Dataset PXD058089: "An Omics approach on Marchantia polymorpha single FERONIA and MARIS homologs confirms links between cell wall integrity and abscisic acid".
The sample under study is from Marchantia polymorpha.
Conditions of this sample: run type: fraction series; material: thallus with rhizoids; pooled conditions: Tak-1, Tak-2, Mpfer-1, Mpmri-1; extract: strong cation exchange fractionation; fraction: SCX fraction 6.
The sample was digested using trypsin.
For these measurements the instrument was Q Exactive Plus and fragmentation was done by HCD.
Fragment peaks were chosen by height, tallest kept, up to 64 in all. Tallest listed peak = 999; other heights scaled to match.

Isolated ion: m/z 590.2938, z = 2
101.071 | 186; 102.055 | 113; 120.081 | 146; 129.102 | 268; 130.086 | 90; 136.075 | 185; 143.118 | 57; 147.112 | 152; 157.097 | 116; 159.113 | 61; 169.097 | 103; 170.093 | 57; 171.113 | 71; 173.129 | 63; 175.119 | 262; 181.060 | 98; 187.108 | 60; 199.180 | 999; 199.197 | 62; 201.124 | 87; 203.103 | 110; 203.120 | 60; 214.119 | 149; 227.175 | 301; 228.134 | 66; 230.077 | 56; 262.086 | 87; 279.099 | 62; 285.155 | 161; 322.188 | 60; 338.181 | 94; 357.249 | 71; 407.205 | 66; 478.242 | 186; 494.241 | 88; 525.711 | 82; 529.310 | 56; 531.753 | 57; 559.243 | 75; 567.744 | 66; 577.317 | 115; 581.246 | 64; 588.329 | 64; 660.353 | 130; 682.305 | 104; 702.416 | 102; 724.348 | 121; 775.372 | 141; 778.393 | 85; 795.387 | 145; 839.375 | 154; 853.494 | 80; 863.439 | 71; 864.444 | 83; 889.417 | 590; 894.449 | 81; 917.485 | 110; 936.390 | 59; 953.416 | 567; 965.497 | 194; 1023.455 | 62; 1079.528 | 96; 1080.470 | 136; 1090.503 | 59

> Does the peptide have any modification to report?
Yes, specifically oxidation on M5.

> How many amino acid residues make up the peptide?
Its length is 10 residues.

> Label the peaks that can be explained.
175.119 is y1; 199.180 is a2; 227.175 is b2; 407.205 is y3; 478.242 is y4; 577.317 is y5; 724.348 is y6; 775.372 is y7-CH4SO; 839.375 is y7; 889.417 is y8-CH4SO; 936.390 is y8-NH3; 953.416 is y8

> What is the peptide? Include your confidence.
IINDM[Oxidation]VATMR
Confidence: 90%

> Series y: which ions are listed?
y1, y3, y4, y5, y6, y7 and y8.